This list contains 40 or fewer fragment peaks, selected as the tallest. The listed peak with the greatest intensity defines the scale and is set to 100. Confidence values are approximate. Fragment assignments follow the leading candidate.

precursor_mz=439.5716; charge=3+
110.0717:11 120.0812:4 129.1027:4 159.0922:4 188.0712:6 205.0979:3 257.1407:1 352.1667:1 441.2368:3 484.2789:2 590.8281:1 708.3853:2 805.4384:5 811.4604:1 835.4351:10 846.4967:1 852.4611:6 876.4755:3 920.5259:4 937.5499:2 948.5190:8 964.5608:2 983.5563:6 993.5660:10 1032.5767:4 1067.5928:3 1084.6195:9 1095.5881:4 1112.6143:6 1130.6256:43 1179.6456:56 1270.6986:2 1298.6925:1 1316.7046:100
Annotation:
y1 +W	205.0979
y2 +F	352.1667
y5 +SRI	708.3853
y6 +P	805.4384
y7 +A	876.4755
y8 +R	1032.5767
y9 +F	1179.6456
b3 +HFR	441.2368
b7	852.4611
b9 +IF	1112.6143
b7-NH3	835.4351
b8-NH3	948.5190
b9-NH3	1095.5881
a2	257.1407
a9	1084.6195
precursor	1316.7046
imm H	110.0717
imm F	120.0812
imm W	159.0922
Leading candidate: HFRAPSRIFW
Conf.: 0.99
Next best: none close
Chemical formula: C64H89N19O12 | Theoretical neutral mass: 1315.6938 Da | Mass error: -0.6 ppm | Share of listed intensity explained: 73% | Bond coverage: 8 of 9 | Protein: Large ribosomal subunit protein uL13 (RPL13A, P40429) | Position in protein: 72-81

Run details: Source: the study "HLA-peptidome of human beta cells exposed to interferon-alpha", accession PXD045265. Species sampled: Homo sapiens. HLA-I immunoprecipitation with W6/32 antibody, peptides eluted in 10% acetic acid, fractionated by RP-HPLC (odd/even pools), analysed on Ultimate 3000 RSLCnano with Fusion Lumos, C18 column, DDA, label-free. Recorded for this sample: strain: ECN90 beta-cell line; material: pancreatic beta cells; treatment: interferon-alpha; fraction: even HPLC fractions pool. The peptides went into the measurement without being digested by a protease.